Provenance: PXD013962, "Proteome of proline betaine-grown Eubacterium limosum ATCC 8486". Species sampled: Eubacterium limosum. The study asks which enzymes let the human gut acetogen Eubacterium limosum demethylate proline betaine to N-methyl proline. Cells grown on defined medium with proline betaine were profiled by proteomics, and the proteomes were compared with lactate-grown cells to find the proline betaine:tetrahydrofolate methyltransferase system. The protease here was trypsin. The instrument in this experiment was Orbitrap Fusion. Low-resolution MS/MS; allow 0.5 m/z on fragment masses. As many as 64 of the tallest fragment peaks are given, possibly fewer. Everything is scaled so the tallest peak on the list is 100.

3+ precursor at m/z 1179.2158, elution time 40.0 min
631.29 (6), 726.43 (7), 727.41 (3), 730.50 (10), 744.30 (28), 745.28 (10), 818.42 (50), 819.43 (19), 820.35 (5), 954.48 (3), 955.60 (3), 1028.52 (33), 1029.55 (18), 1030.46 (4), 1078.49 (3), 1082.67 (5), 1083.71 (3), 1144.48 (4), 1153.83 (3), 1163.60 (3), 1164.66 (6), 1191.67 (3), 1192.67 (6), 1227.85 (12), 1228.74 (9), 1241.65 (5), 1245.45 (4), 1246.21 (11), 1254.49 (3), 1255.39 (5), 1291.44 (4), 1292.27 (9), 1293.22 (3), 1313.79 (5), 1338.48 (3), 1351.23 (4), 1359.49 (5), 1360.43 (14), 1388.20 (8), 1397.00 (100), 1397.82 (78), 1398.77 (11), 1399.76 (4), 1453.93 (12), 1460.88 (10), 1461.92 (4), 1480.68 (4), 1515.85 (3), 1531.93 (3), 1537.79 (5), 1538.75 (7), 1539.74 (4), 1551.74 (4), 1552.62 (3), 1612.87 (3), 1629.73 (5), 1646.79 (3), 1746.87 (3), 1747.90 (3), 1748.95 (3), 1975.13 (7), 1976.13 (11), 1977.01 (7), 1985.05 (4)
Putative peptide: ADIDSEIPIQVPFEEMAVASDSYPIPSDEDQK
Confidence: 0.90
Mods: none
Mass error: +0.6 ppm
Bonds covered: 9 of 31
Measured neutral mass: 3534.626 Da
Explained peaks:
631.29 6 b6
726.43 7 b7-H2O
727.41 3 b7-H2O 13C
730.50 10 ?
744.30 28 b7
745.28 10 b7 13C
818.42 50 y7
819.43 19 y7 13C
820.35 5 ?
954.48 3 b9
955.60 3 ?
1028.52 33 y9
1029.55 18 y9 13C
1030.46 4 ?
1078.49 3 ?
1082.67 5 b10
1083.71 3 b10 13C
1144.48 4 ?
1153.83 3 ?
1163.60 3 b11-H2O
1164.66 6 ?
1191.67 3 y10
1192.67 6 ?
1227.85 12 y22²⁺
1228.74 9 ?
1241.65 5 ?
1245.45 4 ?
1246.21 11 ?
1254.49 3 ?
1255.39 5 ?
1291.44 4 ?
1292.27 9 ?
1293.22 3 ?
1313.79 5 ?
1338.48 3 ?
1351.23 4 ?
1359.49 5 ?
1360.43 14 ?
1388.20 8 ?
1397.00 100 y25²⁺
1397.82 78 ?
1398.77 11 ?
1399.76 4 ?
1453.93 12 ?
1460.88 10 ?
1461.92 4 ?
1480.68 4 y13
1515.85 3 ?
1531.93 3 ?
1537.79 5 b14-NH3
1538.75 7 ?
1539.74 4 ?
1551.74 4 y14
1552.62 3 y14 13C
1612.87 3 ?
1629.73 5 ?
1646.79 3 ?
1746.87 3 ?
1747.90 3 ?
1748.95 3 ?
1975.13 7 ?
1976.13 11 ?
1977.01 7 ?
1985.05 4 b18